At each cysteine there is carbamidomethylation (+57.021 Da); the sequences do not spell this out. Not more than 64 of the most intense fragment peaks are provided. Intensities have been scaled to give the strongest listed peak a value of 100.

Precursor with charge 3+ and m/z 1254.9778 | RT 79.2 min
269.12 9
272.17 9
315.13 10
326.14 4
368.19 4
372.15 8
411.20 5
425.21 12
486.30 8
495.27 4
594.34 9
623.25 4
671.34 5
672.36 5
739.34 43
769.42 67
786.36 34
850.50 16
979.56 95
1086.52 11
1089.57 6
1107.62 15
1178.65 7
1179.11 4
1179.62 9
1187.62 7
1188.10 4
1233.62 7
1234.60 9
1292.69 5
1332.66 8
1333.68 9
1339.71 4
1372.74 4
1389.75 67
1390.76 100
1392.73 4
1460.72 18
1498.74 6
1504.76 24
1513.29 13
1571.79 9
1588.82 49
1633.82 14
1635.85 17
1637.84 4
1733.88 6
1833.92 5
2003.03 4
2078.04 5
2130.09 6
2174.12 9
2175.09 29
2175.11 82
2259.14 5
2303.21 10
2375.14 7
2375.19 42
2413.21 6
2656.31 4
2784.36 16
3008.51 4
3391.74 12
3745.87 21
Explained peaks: [(272.17, "y2"), (486.30, "y4"), (672.36, "y6"), (769.42, "y7"), (979.56, "y9"), (1107.62, "y10"), (1178.65, "y11"), (1292.69, "y12"), (1389.75, "y13"), (1504.76, "y14"), (1633.82, "y15"), (1833.92, "y17"), (2078.04, "y19"), (2175.11, "y20"), (2303.21, "y21"), (3391.74, "y31"), (315.13, "b3"), (372.15, "b4"), (739.34, "b8"), (1086.52, "b11"), (1233.62, "b12"), (1332.66, "b13"), (1460.72, "b14"), (1588.82, "b15"), (2130.09, "b20"), (2259.14, "b21"), (1187.62, "b22(2+)"), (2656.31, "b25"), (2784.36, "b26"), (1372.74, "y13-17"), (2413.21, "y22-18"), (623.25, "b7-17"), (1571.79, "b15-17"), (269.12, "internal-PGN"), (326.14, "internal-GPGN"), (368.19, "internal-PGNV"), (411.20, "internal-PNAQ"), (495.27, "internal-PLHF"), (594.34, "internal-PLHFV"), (671.34, "internal-PPFTVE"), (1333.68, "b13 isotope"), (1390.76, "y13 isotope")]
Match: [Acetyl]-SNAGPGNVPLHFVQKPPFTVEDPNAQPIPGETIPR
ID confidence: 99%
Modifications: acetylation on the N-terminus | Elemental formula: C170H260N46O51 | Precursor error: -1.3 ppm | Matched intensity: 75% | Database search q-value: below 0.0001 | Organism: Sordaria macrospora

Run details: Source organism: Sordaria macrospora. Proteins were proteolysed with trypsin.